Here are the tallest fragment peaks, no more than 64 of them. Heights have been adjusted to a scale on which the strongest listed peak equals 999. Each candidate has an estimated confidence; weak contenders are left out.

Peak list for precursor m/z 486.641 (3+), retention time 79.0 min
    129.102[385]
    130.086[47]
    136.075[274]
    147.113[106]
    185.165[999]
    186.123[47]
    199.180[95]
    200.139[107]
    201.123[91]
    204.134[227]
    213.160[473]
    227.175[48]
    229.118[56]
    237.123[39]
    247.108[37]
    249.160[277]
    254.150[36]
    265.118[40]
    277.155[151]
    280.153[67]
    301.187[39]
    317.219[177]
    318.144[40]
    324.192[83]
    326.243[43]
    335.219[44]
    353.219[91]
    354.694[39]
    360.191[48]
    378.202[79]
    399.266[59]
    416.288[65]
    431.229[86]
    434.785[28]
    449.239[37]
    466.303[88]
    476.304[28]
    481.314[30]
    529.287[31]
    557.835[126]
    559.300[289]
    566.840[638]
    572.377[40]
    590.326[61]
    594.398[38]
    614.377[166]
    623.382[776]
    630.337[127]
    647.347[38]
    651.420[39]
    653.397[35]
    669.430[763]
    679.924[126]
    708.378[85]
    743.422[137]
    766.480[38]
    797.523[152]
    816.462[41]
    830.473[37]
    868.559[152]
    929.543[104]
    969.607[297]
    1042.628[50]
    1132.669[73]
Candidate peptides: {"VIIYTAKPGVVIGK": 0.99}
Mods: none; Calculated mass: 1456.9017 Da; Backbone bonds with an ion: 12 of 13; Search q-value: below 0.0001; Precursor neutral mass: 1456.901 Da
Ions assigned:
- y1, 147.113
- y2, 204.134
- y3, 317.219
- y4, 416.288
- y6, 572.377
- y7, 669.430
- y7^2, 335.219
- y8, 797.523
- y8^2, 399.266
- y9, 868.559
- y9^2, 434.785
- y10, 969.607
- y11, 1132.669
- y11^2, 566.840
- y12^2, 623.382
- y13^2, 679.924
- b2, 213.160
- b3, 326.243
- b10, 1042.628
- y1-H2O, 129.102
- y1-NH3, 130.086
- y2-H2O, 186.123
- y10-H2O^2, 476.304
- y11-H2O^2, 557.835
- y12-H2O^2, 614.377
- a2, 185.165
- int II-CO, 199.180
- int AK, 200.139
- int II, 227.175
- int YT-CO, 237.123
- int YT-H2O, 247.108
- int IY-CO, 249.160
- int PGV, 254.150
- int YT, 265.118
- int IY, 277.155
- int TAK, 301.187
- int PGVV, 353.219
- int IYT-H2O, 360.191
- int IYT, 378.202
- int IYTA, 449.239
- int PGVVI, 466.303
- imm(Y), 136.075

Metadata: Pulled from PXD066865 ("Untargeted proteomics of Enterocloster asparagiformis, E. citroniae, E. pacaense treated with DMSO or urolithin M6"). Proteolytic enzyme: trypsin. Acquired on Orbitrap Fusion.